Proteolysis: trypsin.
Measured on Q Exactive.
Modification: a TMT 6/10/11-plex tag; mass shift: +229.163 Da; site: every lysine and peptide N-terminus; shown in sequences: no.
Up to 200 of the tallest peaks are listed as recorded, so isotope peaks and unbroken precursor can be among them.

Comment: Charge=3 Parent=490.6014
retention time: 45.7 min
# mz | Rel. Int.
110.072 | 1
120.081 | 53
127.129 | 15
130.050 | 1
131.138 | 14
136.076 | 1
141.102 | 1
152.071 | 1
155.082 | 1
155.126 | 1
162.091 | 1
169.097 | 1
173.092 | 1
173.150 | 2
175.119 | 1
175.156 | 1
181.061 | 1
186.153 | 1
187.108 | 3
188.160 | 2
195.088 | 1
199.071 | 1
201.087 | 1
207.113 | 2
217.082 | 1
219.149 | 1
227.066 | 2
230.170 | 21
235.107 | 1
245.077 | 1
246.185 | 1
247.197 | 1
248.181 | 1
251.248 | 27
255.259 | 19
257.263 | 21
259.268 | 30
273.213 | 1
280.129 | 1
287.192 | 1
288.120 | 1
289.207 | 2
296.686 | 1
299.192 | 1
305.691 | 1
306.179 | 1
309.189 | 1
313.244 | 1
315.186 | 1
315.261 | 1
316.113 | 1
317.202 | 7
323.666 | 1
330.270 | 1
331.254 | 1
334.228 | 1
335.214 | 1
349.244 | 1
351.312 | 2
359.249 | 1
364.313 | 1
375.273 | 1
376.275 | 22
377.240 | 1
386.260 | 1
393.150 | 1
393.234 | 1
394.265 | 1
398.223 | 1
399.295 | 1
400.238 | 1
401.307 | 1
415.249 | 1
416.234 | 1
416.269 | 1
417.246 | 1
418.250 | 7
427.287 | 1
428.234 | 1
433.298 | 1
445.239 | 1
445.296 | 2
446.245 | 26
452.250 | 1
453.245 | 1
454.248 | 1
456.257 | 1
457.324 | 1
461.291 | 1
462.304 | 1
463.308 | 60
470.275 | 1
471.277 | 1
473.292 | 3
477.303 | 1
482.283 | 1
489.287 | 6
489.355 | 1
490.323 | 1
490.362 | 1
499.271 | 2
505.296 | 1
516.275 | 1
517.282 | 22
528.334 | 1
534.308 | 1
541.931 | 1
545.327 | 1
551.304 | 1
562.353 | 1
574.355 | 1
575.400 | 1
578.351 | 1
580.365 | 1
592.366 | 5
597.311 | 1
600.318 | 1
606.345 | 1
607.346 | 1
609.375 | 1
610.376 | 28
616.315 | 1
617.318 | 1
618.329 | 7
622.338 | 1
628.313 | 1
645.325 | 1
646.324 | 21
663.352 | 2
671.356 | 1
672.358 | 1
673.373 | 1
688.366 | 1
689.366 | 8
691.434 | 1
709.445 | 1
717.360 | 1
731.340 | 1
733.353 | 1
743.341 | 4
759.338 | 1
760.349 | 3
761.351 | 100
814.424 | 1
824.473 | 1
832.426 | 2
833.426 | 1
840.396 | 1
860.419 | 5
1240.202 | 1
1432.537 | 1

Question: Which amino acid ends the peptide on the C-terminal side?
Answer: K, that is, lysine.

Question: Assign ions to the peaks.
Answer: 376.275 y1, 463.308 y2, 610.376 y3, 305.691 y3²⁺, 709.445 y4, 824.473 y5, 317.202 b1, 446.245 b2, 517.282 b3, 646.324 b4, 761.351 b5, 860.419 b6, 359.249 y1-NH3, 445.296 y2-H2O, 592.366 y3-H2O, 296.686 y3-H2O²⁺, 691.434 y4-H2O, 428.234 b2-H2O, 499.271 b3-H2O, 628.313 b4-H2O, 743.341 b5-H2O, 289.207 a1, 418.250 a2, 618.329 a4, 733.353 a5, 832.426 a6, 173.092 int(EA-CO), 201.087 int(EA), 207.113 int(FS-CO), 217.082 int(ED-CO), 227.066 int(ED-H2O), 235.107 int(FS), 245.077 int(ED), 316.113 int(AED), 120.081 imm(F), 230.170 intact tag, 127.129 reporter, 131.138 reporter, 833.426 a6 iso1

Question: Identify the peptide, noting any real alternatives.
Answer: SEAEDVFSK (prob. 99%)

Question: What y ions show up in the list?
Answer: y1, y2, y3, y4 and y5.

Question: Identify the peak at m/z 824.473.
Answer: Identity of m/z 824.473: y5 - the last 5 residues (DVFSK), charge 1+.

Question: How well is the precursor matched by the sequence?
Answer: Taking 490.6011 as the calculated m/z, the error equals +0.6 ppm.

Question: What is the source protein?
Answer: Albumin-1 C (P62928, Pisum sativum), residues 109 to 117 (shared; other genes: 4).